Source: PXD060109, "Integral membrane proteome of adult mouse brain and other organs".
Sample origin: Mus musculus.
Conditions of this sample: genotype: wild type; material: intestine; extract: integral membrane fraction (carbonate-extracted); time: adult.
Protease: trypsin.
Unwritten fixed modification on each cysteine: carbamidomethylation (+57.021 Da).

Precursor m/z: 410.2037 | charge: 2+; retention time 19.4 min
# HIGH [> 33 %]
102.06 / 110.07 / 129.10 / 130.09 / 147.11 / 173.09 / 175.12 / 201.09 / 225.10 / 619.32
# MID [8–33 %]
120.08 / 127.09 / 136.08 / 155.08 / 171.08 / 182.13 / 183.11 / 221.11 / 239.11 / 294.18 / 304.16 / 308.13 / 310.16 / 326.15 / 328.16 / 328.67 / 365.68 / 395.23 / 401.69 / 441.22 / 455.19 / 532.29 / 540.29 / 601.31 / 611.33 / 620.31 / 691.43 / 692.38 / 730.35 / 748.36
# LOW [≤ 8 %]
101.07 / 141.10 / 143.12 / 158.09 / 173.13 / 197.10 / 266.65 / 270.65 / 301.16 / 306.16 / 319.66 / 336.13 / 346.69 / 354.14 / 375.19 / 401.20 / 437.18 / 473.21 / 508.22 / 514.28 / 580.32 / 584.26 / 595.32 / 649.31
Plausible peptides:
  AESHTFK - 99%
PTMs: none
Elemental formula: C36H54N10O12
Mass error: +0.7 ppm
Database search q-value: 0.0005
Observed mass: 818.393 Da
Peptide ends: one end was not made by the enzyme
Residues the ladder does not order: none
Peak annotations: 173.09: a2, 129.10: y1-H2O, 619.32: y5, 147.11: y1, 110.07: immonium H, 102.06: immonium E, 201.09: b2, 130.09: y1-NH3, 225.10: int(SH), 395.23: y3, 326.15: int(SHT), 748.36: y6, 365.68: y6-H2O(2+), 310.16: y5(2+), 532.29: y4, 294.18: y2, 120.08: immonium F, 308.13: int(SHT-H2O), 239.11: int(HT), 601.31: y5-H2O, 401.69: precursor-NH3(2+), 730.35: y6-H2O, 514.28: y4-H2O, 266.65: y4(2+), 473.21: int(SHTF), 508.22: b5-H2O, 301.16: y5-H2O(2+), 401.20: precursor-H2O(2+), 336.13: int(ESH-H2O), 354.14: int(ESH), 197.10: int(SH-CO)